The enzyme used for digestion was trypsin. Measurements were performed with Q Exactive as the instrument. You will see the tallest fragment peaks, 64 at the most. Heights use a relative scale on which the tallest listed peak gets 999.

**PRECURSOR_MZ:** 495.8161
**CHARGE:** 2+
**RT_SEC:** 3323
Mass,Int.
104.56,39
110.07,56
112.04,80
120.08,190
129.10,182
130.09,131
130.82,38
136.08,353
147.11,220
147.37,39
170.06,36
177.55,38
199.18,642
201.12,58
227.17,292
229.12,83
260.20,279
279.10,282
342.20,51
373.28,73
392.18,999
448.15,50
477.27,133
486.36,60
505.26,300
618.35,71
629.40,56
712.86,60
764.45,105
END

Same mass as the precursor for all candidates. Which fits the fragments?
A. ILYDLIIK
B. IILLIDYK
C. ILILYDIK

Answer: A

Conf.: 0.99
Assignments:
392.18,internal LYD
199.18,a2
136.08,immonium Y
505.26,b4
227.17,b2
279.10,internal YD
260.20,y2
147.11,y1
129.10,y1-H2O
477.27,a4
130.09,y1-NH3
764.45,y6
229.12,internal DL
373.28,y3
618.35,b5
486.36,y4
201.12,internal DL-CO
342.20,internal DLI